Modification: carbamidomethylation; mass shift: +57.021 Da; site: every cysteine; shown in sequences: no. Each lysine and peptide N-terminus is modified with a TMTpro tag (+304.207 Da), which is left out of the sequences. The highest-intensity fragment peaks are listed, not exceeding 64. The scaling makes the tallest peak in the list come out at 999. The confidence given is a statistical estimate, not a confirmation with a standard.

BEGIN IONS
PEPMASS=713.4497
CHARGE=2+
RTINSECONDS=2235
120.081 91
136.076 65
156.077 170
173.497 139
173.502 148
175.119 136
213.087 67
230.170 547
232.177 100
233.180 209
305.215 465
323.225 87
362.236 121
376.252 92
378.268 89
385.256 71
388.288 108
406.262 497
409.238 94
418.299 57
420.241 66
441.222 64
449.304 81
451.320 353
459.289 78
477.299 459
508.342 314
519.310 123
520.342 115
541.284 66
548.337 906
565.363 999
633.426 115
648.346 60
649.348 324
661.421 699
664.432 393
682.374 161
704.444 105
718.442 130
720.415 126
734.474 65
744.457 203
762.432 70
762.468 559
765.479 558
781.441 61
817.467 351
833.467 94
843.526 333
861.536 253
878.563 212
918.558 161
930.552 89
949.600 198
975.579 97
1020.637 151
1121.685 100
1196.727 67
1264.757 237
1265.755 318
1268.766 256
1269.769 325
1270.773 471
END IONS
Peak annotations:
  451.320 y1+
  508.342 y2+
  565.363 y3+
  664.432 y4+
  765.479 y5+
  878.563 y6+
  949.600 y7+
  1020.637 y8+
  406.262 b1+
  477.299 b2+
  548.337 b3+
  661.421 b4+
  762.468 b5+
  861.536 b6+
  918.558 b7+
  975.579 b8+
  459.289 b2-H2O+
  744.457 b5-H2O+
  843.526 b6-H2O+
  378.268 a1+
  449.304 a2+
  520.342 a3+
  633.426 a4+
  734.474 a5+
  704.444 precursor-H2O++
  305.215 whole tag
Proposed peptide: TAALTVGGK (confident)
PTMs: only the fixed ones
Formula: C51[13C]14H114N12[15N]4O18
Monoisotopic mass: 1424.8848 Da
Precursor mass error: +0.0 ppm
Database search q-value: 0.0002
Neutral mass: 1424.885 Da

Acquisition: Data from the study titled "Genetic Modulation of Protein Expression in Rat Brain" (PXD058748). The sample was taken from Rattus norvegicus. Recorded for this sample: material: whole brain. Proteolysis: trypsin. The mass spectrometer used was Orbitrap Fusion, with HCD as the fragmentation method.